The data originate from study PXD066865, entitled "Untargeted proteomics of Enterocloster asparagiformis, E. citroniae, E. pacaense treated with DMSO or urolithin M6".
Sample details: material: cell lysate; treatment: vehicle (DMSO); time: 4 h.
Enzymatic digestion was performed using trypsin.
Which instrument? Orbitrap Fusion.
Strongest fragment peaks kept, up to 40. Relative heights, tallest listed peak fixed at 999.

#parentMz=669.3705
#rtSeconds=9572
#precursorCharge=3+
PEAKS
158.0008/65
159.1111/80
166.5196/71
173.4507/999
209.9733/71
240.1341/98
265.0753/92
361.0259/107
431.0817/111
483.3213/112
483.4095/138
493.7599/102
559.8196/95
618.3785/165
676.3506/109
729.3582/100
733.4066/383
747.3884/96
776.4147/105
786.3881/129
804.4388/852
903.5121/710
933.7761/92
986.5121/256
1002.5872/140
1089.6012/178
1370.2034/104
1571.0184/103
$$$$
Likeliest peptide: WFATGIAGLSVVADSLSAIK, 90%
Modified residues: none
Formula: C93H148N22O27
Error: +0.6 ppm
Neutral mass: 2005.090 Da
Residues whose order the peaks leave open: W1-I6, G8-L9, S15-K20
Fragment ions:
618.3785: y(6)
676.3506: b(6)
729.3582: b(7)-H2O
733.4066: y(7)
747.3884: b(7)
786.3881: b(8)-H2O
804.4388: y(8)
903.5121: y(9)
986.5121: b(10)-H2O
1002.5872: y(10)
1089.6012: y(11)